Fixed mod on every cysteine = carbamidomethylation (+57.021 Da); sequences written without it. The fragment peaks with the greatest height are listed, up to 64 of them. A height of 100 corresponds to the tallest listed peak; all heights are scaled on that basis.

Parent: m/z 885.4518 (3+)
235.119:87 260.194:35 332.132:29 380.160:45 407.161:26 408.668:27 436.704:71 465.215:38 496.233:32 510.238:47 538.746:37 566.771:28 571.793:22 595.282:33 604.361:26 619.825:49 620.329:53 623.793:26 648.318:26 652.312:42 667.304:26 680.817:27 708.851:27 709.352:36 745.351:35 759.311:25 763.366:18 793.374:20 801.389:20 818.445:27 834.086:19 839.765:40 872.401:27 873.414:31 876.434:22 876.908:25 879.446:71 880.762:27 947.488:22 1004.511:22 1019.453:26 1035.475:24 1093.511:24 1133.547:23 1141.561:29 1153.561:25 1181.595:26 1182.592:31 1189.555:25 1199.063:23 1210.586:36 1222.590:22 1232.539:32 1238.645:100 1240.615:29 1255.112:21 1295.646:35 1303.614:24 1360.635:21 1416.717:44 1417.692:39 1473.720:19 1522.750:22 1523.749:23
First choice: not identified

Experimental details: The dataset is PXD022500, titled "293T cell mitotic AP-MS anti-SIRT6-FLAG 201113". The sample was obtained from Homo sapiens. The sample: strain: HEK293T; material: cells; treatment: paclitaxel (mitotic arrest); time: mitosis; medium: DMEM with 10% fetal bovine serum; extract: anti-FLAG immunoprecipitation, in-gel digest. Digest: trypsin. Instrument = Q Exactive HF; fragmentation = HCD.